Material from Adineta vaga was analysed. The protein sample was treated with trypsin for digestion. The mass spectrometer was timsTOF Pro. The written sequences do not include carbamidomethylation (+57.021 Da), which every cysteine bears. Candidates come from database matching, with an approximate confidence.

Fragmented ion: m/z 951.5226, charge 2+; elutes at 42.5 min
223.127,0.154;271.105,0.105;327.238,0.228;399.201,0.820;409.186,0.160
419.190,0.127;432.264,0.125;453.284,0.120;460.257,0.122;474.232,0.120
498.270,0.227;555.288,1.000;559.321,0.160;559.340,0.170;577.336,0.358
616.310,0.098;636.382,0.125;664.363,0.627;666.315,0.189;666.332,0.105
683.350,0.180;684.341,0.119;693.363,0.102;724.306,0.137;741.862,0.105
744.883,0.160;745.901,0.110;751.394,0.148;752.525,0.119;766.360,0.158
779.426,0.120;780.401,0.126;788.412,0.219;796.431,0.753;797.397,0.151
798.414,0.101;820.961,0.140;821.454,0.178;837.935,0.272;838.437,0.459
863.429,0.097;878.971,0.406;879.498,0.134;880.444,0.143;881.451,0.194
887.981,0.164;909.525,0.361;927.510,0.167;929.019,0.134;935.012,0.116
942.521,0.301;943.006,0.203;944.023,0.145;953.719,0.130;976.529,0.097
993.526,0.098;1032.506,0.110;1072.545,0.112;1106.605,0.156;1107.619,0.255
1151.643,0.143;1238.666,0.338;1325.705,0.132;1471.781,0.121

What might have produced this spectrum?
KVVSYSSELLLQGVHDK
Confidence: 0.99

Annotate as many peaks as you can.
327.238 is b3; 399.201 is y3; 409.186 is internal GVHD; 498.270 is y4; 555.288 is y5; 559.321 is b5-H2O; 577.336 is b5; 664.363 is b6; 666.315 is y6-NH3; 683.350 is y6; 744.883 is y13²⁺; 751.394 is b7; 788.412 is y14²⁺; 796.431 is y7; 820.961 is b15²⁺; 837.935 is y15²⁺; 838.437 is y15²⁺ 13C; 863.429 is b8-NH3; 878.971 is y16-NH3²⁺; 880.444 is b8; 909.525 is y8; 942.521 is p-H2O²⁺; 943.006 is p-NH3²⁺; 993.526 is b9; 1106.605 is b10; 1151.643 is y10; 1238.666 is y11; 1325.705 is y12

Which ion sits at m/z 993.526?
m/z 993.526 is b9: the first 9 residues (KVVSYSSEL), charge 1+.

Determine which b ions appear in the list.
b3, b5, b6, b7, b8, b9, b10 and b15.

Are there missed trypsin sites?
No cut occurred after K1, so the count is 1.

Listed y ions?
y3, y4, y5, y6, y7, y8, y10, y11, y12, y13, y14 and y15.